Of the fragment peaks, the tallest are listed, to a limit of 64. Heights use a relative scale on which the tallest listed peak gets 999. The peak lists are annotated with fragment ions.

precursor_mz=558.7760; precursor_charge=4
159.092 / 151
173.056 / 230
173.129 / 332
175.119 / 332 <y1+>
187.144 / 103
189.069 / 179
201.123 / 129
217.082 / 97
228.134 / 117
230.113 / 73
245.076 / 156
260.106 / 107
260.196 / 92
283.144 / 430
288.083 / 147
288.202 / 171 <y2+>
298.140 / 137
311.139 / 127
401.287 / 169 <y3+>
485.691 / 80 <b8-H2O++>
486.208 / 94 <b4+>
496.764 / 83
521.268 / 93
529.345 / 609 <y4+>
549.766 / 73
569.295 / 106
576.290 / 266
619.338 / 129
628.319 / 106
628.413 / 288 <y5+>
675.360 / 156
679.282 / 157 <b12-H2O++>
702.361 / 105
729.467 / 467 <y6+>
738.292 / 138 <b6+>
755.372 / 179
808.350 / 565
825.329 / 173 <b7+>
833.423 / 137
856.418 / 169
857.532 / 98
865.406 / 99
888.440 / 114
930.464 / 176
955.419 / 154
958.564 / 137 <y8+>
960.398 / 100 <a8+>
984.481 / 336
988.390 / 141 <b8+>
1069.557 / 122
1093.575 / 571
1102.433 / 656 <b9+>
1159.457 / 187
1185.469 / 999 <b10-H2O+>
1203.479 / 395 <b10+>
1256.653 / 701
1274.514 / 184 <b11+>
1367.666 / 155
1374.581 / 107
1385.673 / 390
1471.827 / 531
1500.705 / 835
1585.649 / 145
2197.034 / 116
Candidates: {"HGQYHDSYNTATQTVQLLR": "99%"}
Modified residues: none | Formula: C96H146N30O32 | Theoretical neutral mass: 2231.0719 Da | Explained intensity: 36% | Cleavages seen: 13 of 18 | Stretches of unproven order: H1-Y4, H5-D6, T12-Q13

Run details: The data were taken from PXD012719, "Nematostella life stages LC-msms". Sampled organism(s): Nematostella vectensis. Peptides were produced with trypsin as the protease. The instrument was Q Exactive. Where isotope peaks gave a fragment's charge, it was converted to its singly charged m/z.